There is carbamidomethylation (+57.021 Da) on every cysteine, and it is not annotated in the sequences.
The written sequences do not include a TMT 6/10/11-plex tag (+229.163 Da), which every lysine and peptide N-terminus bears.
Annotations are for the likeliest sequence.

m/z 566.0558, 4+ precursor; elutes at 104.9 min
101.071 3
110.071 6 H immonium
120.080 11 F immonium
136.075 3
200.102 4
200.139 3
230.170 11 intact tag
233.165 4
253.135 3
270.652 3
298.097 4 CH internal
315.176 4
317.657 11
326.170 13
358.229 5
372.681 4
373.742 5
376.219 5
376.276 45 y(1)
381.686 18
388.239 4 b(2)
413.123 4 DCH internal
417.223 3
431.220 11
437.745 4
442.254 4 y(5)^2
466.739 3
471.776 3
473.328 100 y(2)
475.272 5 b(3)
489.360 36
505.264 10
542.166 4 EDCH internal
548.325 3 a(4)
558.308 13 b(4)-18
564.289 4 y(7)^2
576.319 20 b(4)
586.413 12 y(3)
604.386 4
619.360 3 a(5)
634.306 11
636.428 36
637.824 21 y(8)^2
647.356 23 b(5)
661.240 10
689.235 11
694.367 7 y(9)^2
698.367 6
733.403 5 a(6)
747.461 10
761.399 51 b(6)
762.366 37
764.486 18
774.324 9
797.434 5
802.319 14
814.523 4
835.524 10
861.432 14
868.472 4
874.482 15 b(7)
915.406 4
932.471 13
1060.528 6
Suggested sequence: ASSTANLIFEDCHIPK
Certainty: secure, 99%
Mods: only the fixed ones
Theoretical neutral mass: 2260.1927 Da
Backbone bonds with an ion: 12 of 15
Protein: short-chain acyl-CoA dehydrogenase (ACADS, A0ABI7YVI9)
Order not fixed by the main ion series: A1-S2, E10-D11, C12-H13

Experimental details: Biological source: Felis catus. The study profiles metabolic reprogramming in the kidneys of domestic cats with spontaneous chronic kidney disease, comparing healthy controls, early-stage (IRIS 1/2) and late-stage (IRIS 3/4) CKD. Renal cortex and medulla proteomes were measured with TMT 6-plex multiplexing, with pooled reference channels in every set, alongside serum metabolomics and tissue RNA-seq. Sample conditions: material: kidney medulla. The digest was prepared with trypsin. Spectrometer: Orbitrap Fusion Lumos.